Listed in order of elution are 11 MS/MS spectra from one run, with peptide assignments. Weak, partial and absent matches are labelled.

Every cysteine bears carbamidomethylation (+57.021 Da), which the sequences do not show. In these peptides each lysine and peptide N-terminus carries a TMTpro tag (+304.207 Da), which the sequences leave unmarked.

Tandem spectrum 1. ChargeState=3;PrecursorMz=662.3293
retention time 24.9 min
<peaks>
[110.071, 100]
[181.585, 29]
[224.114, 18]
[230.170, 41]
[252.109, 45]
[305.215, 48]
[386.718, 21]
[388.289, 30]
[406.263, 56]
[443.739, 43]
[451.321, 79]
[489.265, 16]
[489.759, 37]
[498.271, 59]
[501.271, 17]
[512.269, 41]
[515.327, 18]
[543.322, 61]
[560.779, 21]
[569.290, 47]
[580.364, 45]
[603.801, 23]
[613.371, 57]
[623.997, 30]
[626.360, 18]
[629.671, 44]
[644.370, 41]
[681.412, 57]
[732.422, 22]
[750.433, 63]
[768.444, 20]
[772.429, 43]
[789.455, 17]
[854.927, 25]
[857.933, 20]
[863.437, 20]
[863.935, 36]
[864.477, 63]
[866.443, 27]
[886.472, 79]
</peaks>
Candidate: THTQNHNS(ph)TEK (98%)
Bonds covered: 10 of 10; Source protein: Sentrin-specific protease 1 (PF3D7_1233900, Q8I583); Neutral mass: 1983.966 Da
Annotated peaks:
110.071 → imm H
224.114 → int. NH-CO
252.109 → int. NH
305.215 → whole tag
386.718 → b(4)++
406.263 → b(1)
443.739 → b(5)++
451.321 → y(1)
501.271 → y(6)-H3PO4++
512.269 → b(6)++
515.327 → a(2)
543.322 → b(2)
560.779 → b(7)-NH3++
569.290 → b(7)++
580.364 → y(2)
603.801 → b(8)-H3PO4++
626.360 → b(3)-H2O
629.671 → precursor-H3PO4+++
644.370 → b(3)
681.412 → y(3)
750.433 → y(4)-H3PO4
772.429 → b(4)
864.477 → y(5)-H3PO4
886.472 → b(5)

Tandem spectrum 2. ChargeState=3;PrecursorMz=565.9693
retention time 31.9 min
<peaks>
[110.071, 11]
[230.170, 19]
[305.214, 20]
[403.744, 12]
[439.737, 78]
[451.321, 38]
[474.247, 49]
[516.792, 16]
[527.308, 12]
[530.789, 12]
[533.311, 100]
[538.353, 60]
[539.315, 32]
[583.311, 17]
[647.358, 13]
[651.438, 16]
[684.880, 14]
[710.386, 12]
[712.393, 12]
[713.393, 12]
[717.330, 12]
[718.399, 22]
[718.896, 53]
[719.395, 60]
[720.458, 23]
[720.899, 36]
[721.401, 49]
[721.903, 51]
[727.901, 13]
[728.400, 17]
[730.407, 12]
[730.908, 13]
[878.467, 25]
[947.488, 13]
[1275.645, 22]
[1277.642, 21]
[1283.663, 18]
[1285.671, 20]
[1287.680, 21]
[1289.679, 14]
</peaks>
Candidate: RNTSDS(ph)LSK (99%)
Bonds covered: 4 of 8; Source protein: histone acetyltransferase (PF3D7_0416400, C0H4A7); Neutral mass: 1694.886 Da
Annotated peaks:
305.214 → whole tag
439.737 → b(5)++
451.321 → y(1)
474.247 → b(6)-H3PO4++
530.789 → b(7)-H3PO4++
533.311 → precursor-H3PO4+++
538.353 → y(2)
651.438 → y(3)
720.458 → y(4)-H3PO4
878.467 → b(5)
947.488 → b(6)-H3PO4

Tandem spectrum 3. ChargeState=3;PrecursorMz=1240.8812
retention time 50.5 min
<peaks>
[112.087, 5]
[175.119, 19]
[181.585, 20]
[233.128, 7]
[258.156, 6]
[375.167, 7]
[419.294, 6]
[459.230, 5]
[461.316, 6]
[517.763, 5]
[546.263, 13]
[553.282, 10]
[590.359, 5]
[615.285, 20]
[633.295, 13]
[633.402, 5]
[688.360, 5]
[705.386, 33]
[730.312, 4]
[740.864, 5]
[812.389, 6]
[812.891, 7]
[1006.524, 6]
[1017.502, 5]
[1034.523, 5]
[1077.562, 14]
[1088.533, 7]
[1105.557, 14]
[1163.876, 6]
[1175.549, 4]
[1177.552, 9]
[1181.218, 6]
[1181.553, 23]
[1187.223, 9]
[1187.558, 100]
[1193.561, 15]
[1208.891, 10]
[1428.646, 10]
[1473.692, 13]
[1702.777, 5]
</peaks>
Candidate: REDNNTAPYNSGVNLSSSSNFRNDSSS(ph)NM(ox)R (10%); alternatively REDNNTAPYNSGVNLSSSSNFRNDSS(ph)SNM(ox)R (10%); alternatively REDNNTAPYNSGVNLSSSSNFRNDS(ph)SSNM(ox)R (10%); alternatively REDNNTAPYNSGVNLSSSS(ph)NFRNDSSSNM(ox)R (5%); alternatively something else (65%)
Too few site-determining ions to place the modification firmly.
Neutral mass: 3719.622 Da
Annotated peaks, taking the likeliest candidate:
112.087 → imm R-NH3
175.119 → y(1)
258.156 → y(2)-CH4SO
375.167 → int. PYN
461.316 → b(1)
517.763 → b(6)++
553.282 → b(7)++
590.359 → b(2)
688.360 → b(3)-NH3
705.386 → b(3)
812.389 → b(12)++
812.891 → b(12)++ isotope
1006.524 → a(6)
1017.502 → b(6)-NH3
1034.523 → b(6)
1077.562 → a(7)
1088.533 → b(7)-NH3
1105.557 → b(7)

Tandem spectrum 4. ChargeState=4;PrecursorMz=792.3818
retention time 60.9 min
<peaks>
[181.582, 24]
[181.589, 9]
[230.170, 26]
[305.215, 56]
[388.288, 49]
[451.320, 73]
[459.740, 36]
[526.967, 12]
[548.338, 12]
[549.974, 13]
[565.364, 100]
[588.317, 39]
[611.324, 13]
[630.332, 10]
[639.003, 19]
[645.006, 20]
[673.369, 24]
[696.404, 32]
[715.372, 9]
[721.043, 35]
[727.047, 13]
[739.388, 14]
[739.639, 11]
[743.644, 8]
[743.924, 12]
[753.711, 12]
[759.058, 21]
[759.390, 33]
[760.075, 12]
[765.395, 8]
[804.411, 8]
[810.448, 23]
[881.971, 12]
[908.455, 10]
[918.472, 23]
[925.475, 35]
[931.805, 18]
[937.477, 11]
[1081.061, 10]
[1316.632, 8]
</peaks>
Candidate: NNRNDKVES(ph)DS(ph)TIDNMNK (70%); alternatively NNRNDKVES(ph)DST(ph)IDNMNK (15%)
Too few site-determining ions to place the modification firmly.
Neutral mass: 3165.498 Da
Annotated peaks, taking the likeliest candidate:
305.215 → whole tag
451.320 → y(1)
459.740 → b(5)++
526.967 → b(8)+++
548.338 → y(2)-NH3
565.364 → y(2)
696.404 → y(3)
810.448 → y(4)
881.971 → b(10)-H3PO4++
908.455 → y(5)-NH3
918.472 → b(5)
925.475 → y(5)

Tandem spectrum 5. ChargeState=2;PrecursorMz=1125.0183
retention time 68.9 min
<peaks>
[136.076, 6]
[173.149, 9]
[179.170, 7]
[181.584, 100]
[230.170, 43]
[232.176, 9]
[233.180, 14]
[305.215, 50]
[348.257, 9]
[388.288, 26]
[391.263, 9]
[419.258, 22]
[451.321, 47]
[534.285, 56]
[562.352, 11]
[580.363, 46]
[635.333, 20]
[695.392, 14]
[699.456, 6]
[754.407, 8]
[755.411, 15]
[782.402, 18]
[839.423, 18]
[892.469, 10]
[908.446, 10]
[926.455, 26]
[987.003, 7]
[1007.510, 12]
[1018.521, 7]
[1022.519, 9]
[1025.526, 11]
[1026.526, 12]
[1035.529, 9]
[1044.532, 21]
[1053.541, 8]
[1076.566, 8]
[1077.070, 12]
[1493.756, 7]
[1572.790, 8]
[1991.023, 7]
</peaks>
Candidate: NDTFGSVTS(ph)M(ox)NDEK (70%); alternatively NDTFGSVT(ph)SM(ox)NDEK (25%)
Too few site-determining ions to place the modification firmly.
Source protein: Spindle pole body protein, putative (PF3D7_0303500, O97225); Neutral mass: 2248.022 Da
Annotated peaks, taking the likeliest candidate:
305.215 → whole tag
391.263 → a(1)
419.258 → b(1)
451.321 → y(1)
534.285 → b(2)
562.352 → y(2)-H2O
580.363 → y(2)
635.333 → b(3)
695.392 → y(3)
754.407 → a(4)
782.402 → b(4)
839.423 → b(5)
892.469 → y(5)-CH4SO
908.446 → b(6)-H2O
926.455 → b(6)
1007.510 → b(7)-H2O
1025.526 → b(7)
1026.526 → b(7) isotope

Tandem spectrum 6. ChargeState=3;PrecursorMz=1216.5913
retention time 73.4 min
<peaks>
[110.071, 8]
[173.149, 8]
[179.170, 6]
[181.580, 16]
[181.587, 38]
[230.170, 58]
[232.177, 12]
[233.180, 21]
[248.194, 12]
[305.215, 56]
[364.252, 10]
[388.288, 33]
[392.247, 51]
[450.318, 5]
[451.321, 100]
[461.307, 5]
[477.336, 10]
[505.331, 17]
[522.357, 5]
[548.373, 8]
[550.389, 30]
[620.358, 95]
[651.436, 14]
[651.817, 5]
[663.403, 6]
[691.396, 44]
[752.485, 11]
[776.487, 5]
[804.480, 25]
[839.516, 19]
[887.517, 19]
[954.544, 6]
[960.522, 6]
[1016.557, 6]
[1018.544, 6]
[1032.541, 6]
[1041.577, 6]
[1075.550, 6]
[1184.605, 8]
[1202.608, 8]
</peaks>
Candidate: SIDALT(ph)ENENNKNDAECSDSTTVK (98%)
Bonds covered: 12 of 23; Source protein: Polyadenylate-binding protein-interacting protein 1, putative (PF3D7_1107300, Q8IIS9); Neutral mass: 3646.752 Da
Annotated peaks:
305.215 → whole tag
364.252 → a(1)
392.247 → b(1)
451.321 → y(1)
477.336 → a(2)
505.331 → b(2)
550.389 → y(2)
620.358 → b(3)
651.436 → y(3)
663.403 → a(4)
691.396 → b(4)
752.485 → y(4)
776.487 → a(5)
804.480 → b(5)
839.516 → y(5)
887.517 → b(6)-H3PO4
954.544 → y(6)
960.522 → b(12)-H3PO4++
1016.557 → b(7)-H3PO4
1041.577 → y(7)

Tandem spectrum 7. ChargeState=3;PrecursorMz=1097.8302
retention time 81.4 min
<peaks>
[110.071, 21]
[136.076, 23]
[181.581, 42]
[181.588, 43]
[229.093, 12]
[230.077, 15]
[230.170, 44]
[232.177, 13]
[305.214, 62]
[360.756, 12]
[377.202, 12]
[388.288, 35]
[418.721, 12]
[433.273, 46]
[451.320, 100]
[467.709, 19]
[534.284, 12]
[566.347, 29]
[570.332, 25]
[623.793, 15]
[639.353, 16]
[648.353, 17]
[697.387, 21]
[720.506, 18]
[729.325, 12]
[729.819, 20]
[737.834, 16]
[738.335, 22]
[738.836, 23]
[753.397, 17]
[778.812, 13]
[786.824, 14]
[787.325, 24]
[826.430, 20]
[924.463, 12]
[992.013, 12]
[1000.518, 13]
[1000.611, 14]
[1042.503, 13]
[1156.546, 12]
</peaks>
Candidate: QHS(ph)NTYNDNNIYSSLNSEEMDK (98%)
Bonds covered: 9 of 21; Source protein: Uncharacterized protein (PF3D7_1313800, C0H5B3); Neutral mass: 3290.469 Da
Annotated peaks:
110.071 → imm H
136.076 → imm Y
229.093 → int. NN
230.077 → int. ND
305.214 → whole tag
377.202 → b(4)-H3PO4++
433.273 → b(1)
451.320 → y(1)
467.709 → b(5)-H2O++
566.347 → y(2)
570.332 → b(2)
623.793 → b(8)-H3PO4++
639.353 → b(3)-H3PO4
697.387 → y(3)
737.834 → b(10)-H3PO4++
738.335 → b(10)-H3PO4++ isotope
738.836 → b(10)-H3PO4++ 2nd isotope
753.397 → b(4)-H3PO4
786.824 → b(10)++
787.325 → b(10)++ isotope
826.430 → y(4)
1042.503 → y(6)
1156.546 → y(7)

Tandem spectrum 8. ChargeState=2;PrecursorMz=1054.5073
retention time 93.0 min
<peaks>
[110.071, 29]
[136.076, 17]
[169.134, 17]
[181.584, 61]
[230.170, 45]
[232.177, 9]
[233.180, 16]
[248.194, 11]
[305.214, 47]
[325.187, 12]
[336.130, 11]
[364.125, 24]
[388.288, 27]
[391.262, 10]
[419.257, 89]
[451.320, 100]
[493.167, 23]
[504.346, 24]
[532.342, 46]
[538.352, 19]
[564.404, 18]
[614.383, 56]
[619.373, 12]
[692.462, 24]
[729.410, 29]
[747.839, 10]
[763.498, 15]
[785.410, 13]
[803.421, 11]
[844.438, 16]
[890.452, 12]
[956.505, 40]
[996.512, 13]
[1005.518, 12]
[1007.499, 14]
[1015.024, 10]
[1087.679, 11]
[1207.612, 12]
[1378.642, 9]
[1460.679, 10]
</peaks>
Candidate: NISS(ph)DSLYDDYK (95%)
Bonds covered: 9 of 11; Source protein: Kelch domain-containing protein, putative (PF3D7_1205400, Q8I5Z1); Neutral mass: 2107.000 Da
Annotated peaks:
136.076 → imm Y
305.214 → whole tag
391.262 → a(1)
419.257 → b(1)
451.320 → y(1)
504.346 → a(2)
532.342 → b(2)
614.383 → y(2)
619.373 → b(3)
729.410 → y(3)
803.421 → b(5)-H3PO4
844.438 → y(4)
890.452 → b(6)-H3PO4
1005.518 → precursor-H3PO4++
1007.499 → y(5)
1207.612 → y(7)

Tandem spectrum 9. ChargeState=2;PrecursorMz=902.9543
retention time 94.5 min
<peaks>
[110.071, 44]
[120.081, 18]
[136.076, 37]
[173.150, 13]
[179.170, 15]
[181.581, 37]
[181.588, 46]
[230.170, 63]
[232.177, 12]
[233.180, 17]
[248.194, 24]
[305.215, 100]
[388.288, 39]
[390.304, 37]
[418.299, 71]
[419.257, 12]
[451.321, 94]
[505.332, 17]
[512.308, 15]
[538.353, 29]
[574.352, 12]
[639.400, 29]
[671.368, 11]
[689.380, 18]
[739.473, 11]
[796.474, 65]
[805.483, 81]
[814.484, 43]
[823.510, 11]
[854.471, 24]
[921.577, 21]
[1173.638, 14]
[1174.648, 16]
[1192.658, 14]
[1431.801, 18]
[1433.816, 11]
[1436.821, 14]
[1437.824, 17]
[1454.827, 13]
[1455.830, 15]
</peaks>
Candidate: ISS(ph)DIS(ph)VTSK (98%)
Bonds covered: 5 of 9; Source protein: Uncharacterized protein (PF3D7_1207000, Q8I5X5); Neutral mass: 1803.894 Da
Annotated peaks:
305.215 → whole tag
390.304 → a(1)
418.299 → b(1)
451.321 → y(1)
505.332 → b(2)
538.353 → y(2)
574.352 → b(3)-H3PO4
639.400 → y(3)
689.380 → b(4)-H3PO4

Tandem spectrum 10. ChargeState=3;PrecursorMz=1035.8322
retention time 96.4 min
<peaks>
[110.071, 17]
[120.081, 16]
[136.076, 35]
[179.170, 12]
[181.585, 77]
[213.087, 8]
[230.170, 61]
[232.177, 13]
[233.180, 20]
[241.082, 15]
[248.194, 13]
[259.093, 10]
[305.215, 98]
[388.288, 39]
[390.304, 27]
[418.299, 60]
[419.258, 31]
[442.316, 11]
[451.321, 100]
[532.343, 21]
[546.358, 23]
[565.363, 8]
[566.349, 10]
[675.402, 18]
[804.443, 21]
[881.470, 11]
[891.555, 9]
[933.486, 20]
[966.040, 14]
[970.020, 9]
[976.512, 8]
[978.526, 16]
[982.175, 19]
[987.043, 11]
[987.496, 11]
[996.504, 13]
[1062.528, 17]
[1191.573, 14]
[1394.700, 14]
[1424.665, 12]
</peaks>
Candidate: LQEEEEEYS(ph)FYEDM(ox)KK (60%); alternatively LQEEEEEYSFY(ph)EDM(ox)KK (25%); alternatively LQEEEEEY(ph)SFYEDM(ox)KK (15%)
Too few site-determining ions to place the modification firmly.
Source protein: TFIIS central domain-containing protein, putative (PF3D7_1127800, Q8II85); Neutral mass: 3104.475 Da
Annotated peaks, taking the likeliest candidate:
120.081 → imm F
136.076 → imm Y
305.215 → whole tag
390.304 → a(1)
418.299 → b(1)
442.316 → y(2)++
451.321 → y(1)
546.358 → b(2)
675.402 → b(3)
804.443 → b(4)
933.486 → b(5)
1062.528 → b(6)
1191.573 → b(7)

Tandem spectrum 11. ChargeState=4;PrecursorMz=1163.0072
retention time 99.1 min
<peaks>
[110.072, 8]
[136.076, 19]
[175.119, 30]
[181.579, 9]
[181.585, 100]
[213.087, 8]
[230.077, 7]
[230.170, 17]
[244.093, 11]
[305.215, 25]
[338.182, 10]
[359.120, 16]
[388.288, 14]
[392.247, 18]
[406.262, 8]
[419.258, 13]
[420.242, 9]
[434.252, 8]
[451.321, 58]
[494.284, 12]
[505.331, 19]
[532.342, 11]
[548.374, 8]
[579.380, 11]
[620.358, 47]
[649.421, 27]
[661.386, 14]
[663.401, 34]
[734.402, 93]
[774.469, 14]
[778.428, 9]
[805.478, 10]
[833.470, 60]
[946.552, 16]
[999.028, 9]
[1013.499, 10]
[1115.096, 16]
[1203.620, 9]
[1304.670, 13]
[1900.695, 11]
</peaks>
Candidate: SLDNVINEDIYEQQNS(ph)HETETERDDLQT(ph)MQDYRR (20%); alternatively SLDNVINEDIYEQQNS(ph)HETET(ph)ERDDLQTMQDYRR (10%); alternatively SLDNVINEDIYEQQNS(ph)HET(ph)ETERDDLQTMQDYRR (10%); alternatively SLDNVINEDIYEQQNSHET(ph)ETERDDLQT(ph)MQDYRR (10%); alternatively something else (50%)
Too few site-determining ions to place the modification firmly.
Neutral mass: 4648.000 Da
Annotated peaks, taking the likeliest candidate:
110.072 → imm H
136.076 → imm Y
175.119 → y(1)
305.215 → whole tag
359.120 → int. NED
392.247 → b(1)
494.284 → y(3)
505.331 → b(2)
620.358 → b(3)
734.402 → b(4)
805.478 → a(5)
833.470 → b(5)
946.552 → b(6)
1304.670 → b(9)

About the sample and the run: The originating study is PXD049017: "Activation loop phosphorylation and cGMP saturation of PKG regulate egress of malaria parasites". Organism of origin: Plasmodium falciparum 3D7. Sample details: strain: 3D7; material: schizonts; treatment: compound 2 for 2 h then washout for 15 min; extract: phosphopeptides (SMOAC TiO2 and Fe-NTA), high pH reversed-phase fraction; tmt mix: PKG-GFP control, pkg T695A and pkg T695E lines (rapamycin treated), 3 biological x 2 technical replicates; fraction: 4. The digesting enzyme was trypsin. Instrument and fragmentation method: Orbitrap Eclipse, HCD.